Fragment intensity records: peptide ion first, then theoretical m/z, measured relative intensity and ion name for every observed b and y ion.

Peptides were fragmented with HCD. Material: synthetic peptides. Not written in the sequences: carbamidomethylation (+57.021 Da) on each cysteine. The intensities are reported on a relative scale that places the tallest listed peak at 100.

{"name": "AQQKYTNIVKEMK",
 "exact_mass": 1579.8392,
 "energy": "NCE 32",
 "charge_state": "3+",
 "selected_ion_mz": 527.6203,
 "peakList": {"147.113": [63, "y1"], "200.103": [96, "b2"], "268.149": [3, "y4^2"], "278.153": [96, "y2"], "317.683": [10, "y5^2"], "328.162": [14, "b3"], "374.225": [11, "y6^2"], "407.196": [32, "y3"], "417.709": [13, "b7^2"], "431.247": [7, "y7^2"], "456.257": [6, "b4"], "474.251": [7, "b8^2"], "481.771": [6, "y8^2"], "535.291": [80, "y4"], "563.302": [26, "y9^2"], "627.350": [44, "y10^2"], "634.359": [100, "y5"], "652.354": [30, "b11^2"], "691.379": [37, "y11^2"], "717.874": [4, "b12^2"], "720.367": [14, "b6"], "747.443": [31, "y6"], "834.410": [47, "b7"], "861.486": [20, "y7"], "947.495": [15, "b8"], "962.534": [17, "y8"], "1046.563": [8, "b9"], "1125.597": [24, "y9"]}}

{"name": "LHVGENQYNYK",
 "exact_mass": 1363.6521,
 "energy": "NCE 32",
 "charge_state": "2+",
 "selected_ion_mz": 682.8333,
 "peakList": {"147.113": [6, "y1"], "251.150": [100, "b2"], "310.176": [10, "y2"], "350.219": [29, "b3"], "424.219": [14, "y3"], "528.249": [1, "b9^2"], "536.283": [2, "b5"], "587.282": [10, "y4"], "626.291": [37, "y10^2"], "650.326": [1, "b6"], "715.341": [3, "y5"], "778.384": [7, "b7"], "829.384": [7, "y6"], "941.448": [5, "b8"], "958.427": [3, "y7"], "1015.448": [56, "y8"], "1055.490": [7, "b9"], "1114.516": [70, "y9"], "1218.554": [1, "b10"]}}

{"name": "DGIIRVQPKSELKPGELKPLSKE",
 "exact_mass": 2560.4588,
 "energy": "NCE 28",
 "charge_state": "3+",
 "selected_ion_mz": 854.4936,
 "peakList": {"148.060": [3, "y1"], "276.155": [7, "y2"], "286.140": [4, "b3"], "363.187": [7, "y3"], "549.314": [11, "y10^2"], "555.325": [18, "b5"], "573.324": [28, "y5"], "612.341": [12, "b11^2"], "613.361": [7, "y11^2"], "668.883": [12, "b12^2"], "669.903": [4, "y12^2"], "701.419": [3, "y6"], "732.930": [100, "b13^2"], "781.457": [7, "b14^2"], "782.452": [33, "b7"], "814.503": [4, "y7"], "874.489": [7, "b16^2"], "890.514": [4, "y16^2"], "931.031": [4, "b17^2"], "995.078": [28, "b18^2"], "1007.600": [7, "b9"], "1097.620": [61, "y10"], "1100.147": [8, "b20^2"], "1143.663": [5, "b21^2"], "1223.674": [5, "b11"], "1464.853": [4, "b13"]}}

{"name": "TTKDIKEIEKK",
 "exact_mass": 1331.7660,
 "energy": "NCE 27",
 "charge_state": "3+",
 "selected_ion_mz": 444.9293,
 "peakList": {"147.113": [23, "y1"], "275.208": [19, "y2"], "387.740": [16, "y6^2"], "444.282": [100, "y7^2"], "446.225": [91, "b4"], "501.795": [18, "y8^2"], "517.334": [19, "y4"], "565.843": [60, "y9^2"], "616.366": [19, "y10^2"], "646.377": [33, "y5"], "774.472": [13, "y6"]}}

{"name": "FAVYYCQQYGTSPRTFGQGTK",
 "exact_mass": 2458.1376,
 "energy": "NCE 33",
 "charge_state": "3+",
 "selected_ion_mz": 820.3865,
 "peakList": {"147.113": [17, "y1"], "219.113": [100, "b2"], "248.160": [6, "y2"], "305.182": [12, "y3"], "318.181": [30, "b3"], "490.262": [8, "y5"], "618.820": [12, "y12^2"], "700.352": [18, "y13^2"], "738.378": [6, "y7"], "764.381": [13, "y14^2"], "828.410": [15, "y15^2"], "908.426": [39, "y16^2"], "989.957": [28, "y17^2"], "1071.489": [26, "y18^2"], "1078.564": [9, "y10"], "1236.633": [24, "y12"], "1399.696": [18, "y13"], "1527.755": [7, "y14"]}}

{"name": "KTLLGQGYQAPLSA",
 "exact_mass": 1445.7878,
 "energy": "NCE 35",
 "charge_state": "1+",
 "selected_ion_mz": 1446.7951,
 "peakList": {"177.087": [2, "y2"], "230.150": [4, "b2"], "290.171": [2, "y3"], "343.234": [6, "b3"], "387.224": [47, "y4"], "456.318": [15, "b4"], "458.261": [18, "y5"], "513.340": [9, "b5"], "586.320": [3, "y6"], "641.398": [31, "b6"], "698.420": [17, "b7"], "806.404": [2, "y8"], "861.483": [42, "b8"], "934.463": [1, "y9"], "989.541": [55, "b9"], "991.484": [5, "y10"], "1060.579": [100, "b10"], "1157.631": [5, "b11"], "1270.715": [11, "b12"], "1357.747": [6, "b13"]}}

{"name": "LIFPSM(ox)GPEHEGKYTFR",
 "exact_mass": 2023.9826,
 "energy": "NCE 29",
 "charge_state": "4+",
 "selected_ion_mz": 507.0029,
 "peakList": {"175.119": [2, "y1"], "227.175": [27, "b2"], "293.653": [1, "y4^2"], "322.187": [1, "y2"], "346.510": [1, "y8^3"], "357.700": [1, "y5^2"], "374.244": [2, "b3"], "386.211": [3, "y6^2"], "421.875": [1, "y10^3"], "423.235": [3, "y3"], "440.883": [1, "y11^3"], "489.894": [1, "y12^3"], "518.905": [7, "y13^3"], "519.262": [9, "y8^2"], "551.256": [100, "y14^3"], "583.783": [1, "y9^2"], "586.298": [7, "y4"], "600.279": [78, "y15^3"], "632.309": [4, "y10^2"], "660.820": [16, "y11^2"], "714.393": [1, "y5"], "734.338": [8, "y12^2"], "771.415": [7, "y6"], "777.854": [24, "y13^2"], "826.380": [12, "y14^2"], "900.457": [3, "y7"], "1037.516": [1, "y8"], "1320.633": [1, "y11"]}}

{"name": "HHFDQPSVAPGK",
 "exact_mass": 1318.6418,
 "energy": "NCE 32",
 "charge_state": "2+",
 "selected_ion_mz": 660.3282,
 "peakList": {"147.113": [15, "y1"], "204.134": [15, "y2"], "275.125": [45, "b2"], "301.187": [100, "y3"], "372.224": [26, "y4"], "422.194": [3, "b3"], "425.186": [3, "b7^2"], "510.238": [2, "b9^2"], "537.220": [9, "b4"], "591.799": [28, "y11^2"], "655.377": [12, "y7"], "665.279": [17, "b5"], "849.364": [3, "b7"], "898.463": [6, "y9"], "948.432": [10, "b8"], "1019.469": [32, "b9"], "1045.531": [24, "y10"], "1173.544": [2, "b11"], "1182.590": [3, "y11"]}}

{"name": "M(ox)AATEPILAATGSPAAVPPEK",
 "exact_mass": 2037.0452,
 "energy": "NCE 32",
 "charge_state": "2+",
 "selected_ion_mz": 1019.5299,
 "peakList": {"219.080": [21, "b2"], "290.117": [15, "b3"], "373.208": [8, "y3"], "391.165": [8, "b4"], "470.261": [100, "y4"], "520.207": [6, "b5"], "569.329": [5, "y5"], "640.366": [3, "y6"], "711.404": [5, "y7"], "808.456": [10, "y8"], "843.428": [3, "b8"], "895.488": [2, "y9"], "952.510": [6, "y10"], "1053.557": [7, "y11"], "1124.595": [9, "y12"], "1195.632": [11, "y13"], "1308.716": [8, "y14"], "1518.853": [20, "y16"], "1647.895": [3, "y17"], "1748.943": [2, "y18"]}}

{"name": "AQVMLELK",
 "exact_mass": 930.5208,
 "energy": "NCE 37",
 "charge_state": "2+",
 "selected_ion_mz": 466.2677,
 "peakList": {"147.113": [40, "y1"], "200.103": [100, "b2"], "260.197": [77, "y2"], "299.171": [13, "b3"], "317.186": [1, "y5^2"], "389.239": [26, "y3"], "430.212": [1, "b4"], "502.324": [37, "y4"], "633.364": [40, "y5"], "732.432": [38, "y6"], "860.491": [1, "y7"]}}

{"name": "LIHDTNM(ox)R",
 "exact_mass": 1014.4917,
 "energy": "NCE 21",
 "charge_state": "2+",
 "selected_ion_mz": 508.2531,
 "peakList": {"175.119": [1, "y1"], "227.175": [4, "b2"], "364.234": [9, "b3"], "395.169": [100, "y6^2"], "436.197": [1, "y3"], "451.711": [8, "y7^2"], "479.261": [2, "b4"], "537.245": [4, "y4"], "580.309": [1, "b5"], "652.272": [12, "y5"], "789.331": [13, "y6"], "841.387": [1, "b7"]}}

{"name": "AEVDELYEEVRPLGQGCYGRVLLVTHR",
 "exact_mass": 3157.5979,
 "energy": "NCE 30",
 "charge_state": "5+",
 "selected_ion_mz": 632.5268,
 "peakList": {"175.119": [16, "y1"], "201.087": [74, "b2"], "207.116": [4, "y3^2"], "256.651": [2, "y4^2"], "300.155": [9, "b3"], "312.178": [2, "y2"], "413.226": [15, "y3"], "415.182": [4, "b4"], "512.294": [11, "y4"], "525.830": [4, "y9^2"], "544.225": [7, "b5"], "607.362": [13, "y10^2"], "609.333": [5, "y16^3"], "625.378": [5, "y5"], "657.309": [6, "b6"], "661.367": [16, "y17^3"], "687.377": [11, "y11^2"], "694.390": [33, "y18^3"], "715.888": [21, "y12^2"], "737.404": [57, "y19^3"], "780.418": [100, "y20^3"], "808.428": [8, "y14^2"], "834.773": [100, "y21^3"], "872.467": [36, "y22^3"], "913.496": [12, "y16^2"], "915.482": [18, "y23^3"], "916.134": [24, "b24^3"], "953.824": [17, "y24^3"]}}